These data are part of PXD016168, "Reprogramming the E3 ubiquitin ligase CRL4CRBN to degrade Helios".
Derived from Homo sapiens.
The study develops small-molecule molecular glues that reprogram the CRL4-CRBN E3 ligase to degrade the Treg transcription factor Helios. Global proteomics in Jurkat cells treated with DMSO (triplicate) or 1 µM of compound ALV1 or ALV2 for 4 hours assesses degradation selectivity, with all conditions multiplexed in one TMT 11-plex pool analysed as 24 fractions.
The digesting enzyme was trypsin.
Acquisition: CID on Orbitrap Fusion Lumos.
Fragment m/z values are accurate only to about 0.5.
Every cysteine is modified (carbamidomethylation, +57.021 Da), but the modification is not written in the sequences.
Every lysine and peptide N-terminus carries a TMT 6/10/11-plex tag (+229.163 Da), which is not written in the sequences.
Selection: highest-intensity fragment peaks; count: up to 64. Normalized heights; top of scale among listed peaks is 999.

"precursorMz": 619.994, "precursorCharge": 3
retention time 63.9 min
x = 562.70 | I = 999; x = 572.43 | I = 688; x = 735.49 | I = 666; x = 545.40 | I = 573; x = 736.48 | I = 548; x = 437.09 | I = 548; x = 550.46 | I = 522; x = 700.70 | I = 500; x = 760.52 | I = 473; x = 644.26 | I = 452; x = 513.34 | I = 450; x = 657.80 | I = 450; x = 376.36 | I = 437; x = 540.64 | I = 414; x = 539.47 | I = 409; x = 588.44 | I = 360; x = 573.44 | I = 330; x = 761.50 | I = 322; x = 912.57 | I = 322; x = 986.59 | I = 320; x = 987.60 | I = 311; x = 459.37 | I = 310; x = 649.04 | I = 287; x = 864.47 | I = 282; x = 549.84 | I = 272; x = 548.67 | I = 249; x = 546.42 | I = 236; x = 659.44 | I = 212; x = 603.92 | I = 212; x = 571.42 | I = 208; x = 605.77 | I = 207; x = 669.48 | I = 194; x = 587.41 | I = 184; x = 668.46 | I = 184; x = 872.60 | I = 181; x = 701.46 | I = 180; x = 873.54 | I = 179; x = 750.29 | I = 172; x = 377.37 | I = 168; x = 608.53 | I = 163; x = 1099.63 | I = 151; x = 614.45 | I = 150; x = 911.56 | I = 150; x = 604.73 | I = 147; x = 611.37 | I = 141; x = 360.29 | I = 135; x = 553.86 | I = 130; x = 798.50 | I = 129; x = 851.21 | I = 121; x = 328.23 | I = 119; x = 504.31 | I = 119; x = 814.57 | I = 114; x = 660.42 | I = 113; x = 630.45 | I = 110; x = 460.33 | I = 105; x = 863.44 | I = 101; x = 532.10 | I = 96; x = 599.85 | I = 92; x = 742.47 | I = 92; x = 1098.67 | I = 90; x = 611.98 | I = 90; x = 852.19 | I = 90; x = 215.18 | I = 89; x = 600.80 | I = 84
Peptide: LSDNTPEHYLVQGR
Probability: 99%
Chemical formula: C78[13C]4H129N22[15N]O26 | Explained intensity: 46% | Bonds covered: 8 of 13 | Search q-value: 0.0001
Fragment ions:
x = 562.70 | I = 999 | id = b8^2; x = 572.43 | I = 688 | id = y5; x = 735.49 | I = 666 | id = y6; x = 545.40 | I = 573 | id = b3; x = 736.48 | I = 548 | id = n/a; x = 437.09 | I = 548 | id = y7^2; x = 550.46 | I = 522 | id = n/a; x = 700.70 | I = 500 | id = b10^2; x = 760.52 | I = 473 | id = b5; x = 644.26 | I = 452 | id = b9^2; x = 513.34 | I = 450 | id = n/a; x = 657.80 | I = 450 | id = y11^2; x = 376.36 | I = 437 | id = n/a; x = 540.64 | I = 414 | id = n/a; x = 539.47 | I = 409 | id = n/a; x = 588.44 | I = 360 | id = n/a; x = 573.44 | I = 330 | id = y5 M+1; x = 761.50 | I = 322 | id = n/a; x = 912.57 | I = 322 | id = n/a; x = 986.59 | I = 320 | id = b7; x = 987.60 | I = 311 | id = n/a; x = 459.37 | I = 310 | id = y4; x = 649.04 | I = 287 | id = n/a; x = 864.47 | I = 282 | id = n/a; x = 549.84 | I = 272 | id = y9^2; x = 548.67 | I = 249 | id = n/a; x = 546.42 | I = 236 | id = b3 M+1; x = 659.44 | I = 212 | id = b4; x = 603.92 | I = 212 | id = n/a; x = 571.42 | I = 208 | id = n/a; x = 605.77 | I = 207 | id = n/a; x = 669.48 | I = 194 | id = n/a; x = 587.41 | I = 184 | id = n/a; x = 668.46 | I = 184 | id = n/a; x = 872.60 | I = 181 | id = y7; x = 701.46 | I = 180 | id = n/a; x = 873.54 | I = 179 | id = n/a; x = 750.29 | I = 172 | id = n/a; x = 377.37 | I = 168 | id = n/a; x = 608.53 | I = 163 | id = n/a; x = 1099.63 | I = 151 | id = n/a; x = 614.45 | I = 150 | id = n/a; x = 911.56 | I = 150 | id = n/a; x = 604.73 | I = 147 | id = n/a; x = 611.37 | I = 141 | id = n/a; x = 360.29 | I = 135 | id = y3; x = 553.86 | I = 130 | id = n/a; x = 798.50 | I = 129 | id = n/a; x = 851.21 | I = 121 | id = n/a; x = 328.23 | I = 119 | id = n/a; x = 504.31 | I = 119 | id = n/a; x = 814.57 | I = 114 | id = n/a; x = 660.42 | I = 113 | id = b4 M+1; x = 630.45 | I = 110 | id = n/a; x = 460.33 | I = 105 | id = y4 M+1; x = 863.44 | I = 101 | id = n/a; x = 532.10 | I = 96 | id = n/a; x = 599.85 | I = 92 | id = n/a; x = 742.47 | I = 92 | id = b5-18; x = 1098.67 | I = 90 | id = y9; x = 611.98 | I = 90 | id = n/a; x = 852.19 | I = 90 | id = n/a; x = 215.18 | I = 89 | id = y2-17; x = 600.80 | I = 84 | id = n/a